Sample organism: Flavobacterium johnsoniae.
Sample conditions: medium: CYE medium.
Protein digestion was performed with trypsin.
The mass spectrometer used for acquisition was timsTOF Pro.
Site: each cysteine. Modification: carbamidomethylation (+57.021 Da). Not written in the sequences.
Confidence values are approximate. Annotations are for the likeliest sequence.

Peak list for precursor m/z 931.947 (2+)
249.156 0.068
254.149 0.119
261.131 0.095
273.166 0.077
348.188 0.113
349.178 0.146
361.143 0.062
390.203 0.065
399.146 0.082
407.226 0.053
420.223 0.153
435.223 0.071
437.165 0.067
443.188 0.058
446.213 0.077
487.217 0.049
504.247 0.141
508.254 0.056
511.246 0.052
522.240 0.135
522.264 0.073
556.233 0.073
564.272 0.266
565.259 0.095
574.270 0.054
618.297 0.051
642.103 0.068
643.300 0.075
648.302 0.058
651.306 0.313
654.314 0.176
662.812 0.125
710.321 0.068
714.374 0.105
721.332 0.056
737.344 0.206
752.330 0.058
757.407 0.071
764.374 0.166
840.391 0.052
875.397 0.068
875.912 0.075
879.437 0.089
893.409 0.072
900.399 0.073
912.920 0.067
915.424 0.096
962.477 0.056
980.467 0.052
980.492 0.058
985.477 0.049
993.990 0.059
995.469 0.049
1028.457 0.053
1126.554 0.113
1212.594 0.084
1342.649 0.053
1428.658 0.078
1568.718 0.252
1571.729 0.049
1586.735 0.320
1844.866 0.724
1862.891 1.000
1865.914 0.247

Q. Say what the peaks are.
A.
m/z 1862.891: p
m/z 1586.735: y16
m/z 651.306: y7
m/z 564.272: y6
m/z 1568.718: y16-H2O
m/z 737.344: b7
m/z 420.223: y4
m/z 349.178: y3
m/z 504.247: b5-H2O
m/z 662.812: y13-NH3++
m/z 348.188: b3
m/z 1126.554: y11
m/z 1212.594: b11
m/z 1428.658: y14
m/z 522.264: b5
m/z 435.223: b4
m/z 249.156: a2
m/z 875.397: y17++
m/z 407.226: a4
m/z 618.297: b6-H2O
m/z 985.477: b9

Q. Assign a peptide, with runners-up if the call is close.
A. LYASSNTFTNLSGSASSR
How sure: confident